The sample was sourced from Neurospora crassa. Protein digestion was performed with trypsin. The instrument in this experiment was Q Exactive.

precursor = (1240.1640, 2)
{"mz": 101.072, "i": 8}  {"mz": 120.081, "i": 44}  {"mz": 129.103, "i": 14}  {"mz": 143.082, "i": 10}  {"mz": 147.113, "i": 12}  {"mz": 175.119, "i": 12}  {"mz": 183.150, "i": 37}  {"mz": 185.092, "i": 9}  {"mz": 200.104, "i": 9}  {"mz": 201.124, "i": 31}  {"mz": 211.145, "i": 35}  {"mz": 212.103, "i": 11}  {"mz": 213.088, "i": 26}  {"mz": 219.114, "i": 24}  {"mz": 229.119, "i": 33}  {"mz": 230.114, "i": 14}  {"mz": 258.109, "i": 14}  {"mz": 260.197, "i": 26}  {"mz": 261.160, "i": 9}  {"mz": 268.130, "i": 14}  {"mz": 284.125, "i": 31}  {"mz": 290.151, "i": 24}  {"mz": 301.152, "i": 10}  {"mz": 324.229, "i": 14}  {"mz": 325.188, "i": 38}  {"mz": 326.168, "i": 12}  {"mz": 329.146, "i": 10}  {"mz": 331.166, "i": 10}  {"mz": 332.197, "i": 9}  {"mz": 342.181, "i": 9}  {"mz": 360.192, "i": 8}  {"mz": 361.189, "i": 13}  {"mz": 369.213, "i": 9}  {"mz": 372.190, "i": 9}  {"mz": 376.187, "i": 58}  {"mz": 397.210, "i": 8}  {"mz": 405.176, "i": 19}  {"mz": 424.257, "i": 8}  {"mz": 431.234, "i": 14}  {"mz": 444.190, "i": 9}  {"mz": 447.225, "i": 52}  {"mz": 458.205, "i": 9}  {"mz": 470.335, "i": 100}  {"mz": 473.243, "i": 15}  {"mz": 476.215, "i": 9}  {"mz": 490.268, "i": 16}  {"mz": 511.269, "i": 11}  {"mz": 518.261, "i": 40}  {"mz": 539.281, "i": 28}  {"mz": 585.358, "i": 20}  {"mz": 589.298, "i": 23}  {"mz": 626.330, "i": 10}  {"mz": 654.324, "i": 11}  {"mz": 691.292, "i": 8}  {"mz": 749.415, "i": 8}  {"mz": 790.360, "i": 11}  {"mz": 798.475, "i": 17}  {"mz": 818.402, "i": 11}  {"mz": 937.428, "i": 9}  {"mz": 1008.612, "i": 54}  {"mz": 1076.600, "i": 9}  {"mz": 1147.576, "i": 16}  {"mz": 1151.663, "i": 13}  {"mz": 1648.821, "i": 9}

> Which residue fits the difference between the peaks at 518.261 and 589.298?
Difference 71.037, in line with alanine (A) (residue mass 71.037).

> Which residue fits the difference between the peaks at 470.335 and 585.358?
Taking the difference yields 115.023, in agreement with aspartate (D), residue mass 115.027.

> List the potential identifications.
DIFAAAQTPINWE[+14.0157]PINVDPILK
Estimated confidence: 0.90

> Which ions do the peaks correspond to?
101.072 [immonium Q]; 120.081 [immonium F]; 129.103 [y1-H2O]; 143.082 [internal AA]; 147.113 [y1]; 183.150 [internal PI-CO]; 185.092 [internal DP-CO]; 200.104 [internal AQ]; 201.124 [a2]; 211.145 [internal PI]; 212.103 [internal QT-H2O]; 213.088 [internal DP]; 219.114 [internal FA]; 229.119 [b2]; 230.114 [internal QT]; 260.197 [y2]; 261.160 [internal IF]; 290.151 [internal FAA]; 301.152 [internal AQT]; 324.229 [internal PIL]; 325.188 [internal PIN]; 329.146 [internal NVD]; 332.197 [internal IFA]; 361.189 [internal FAAA]; 372.190 [internal AAQT]; 376.187 [b3]; 424.257 [internal PINV]; 444.190 [internal NWE[+14.0157]]; 447.225 [b4]; 470.335 [y4]; 490.268 [a5]; 511.269 [internal PINW]; 518.261 [b5]; 539.281 [internal PINVD]; 585.358 [y5]; 589.298 [b6]; 654.324 [internal PINWE[+14.0157]]; 798.475 [y7]; 818.402 [b8]; 1008.612 [y9]; 1151.663 [y10]

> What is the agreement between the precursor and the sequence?
-1.0 ppm, based on a calculated m/z of 1240.1652.

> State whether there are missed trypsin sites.
Missed sites: 0.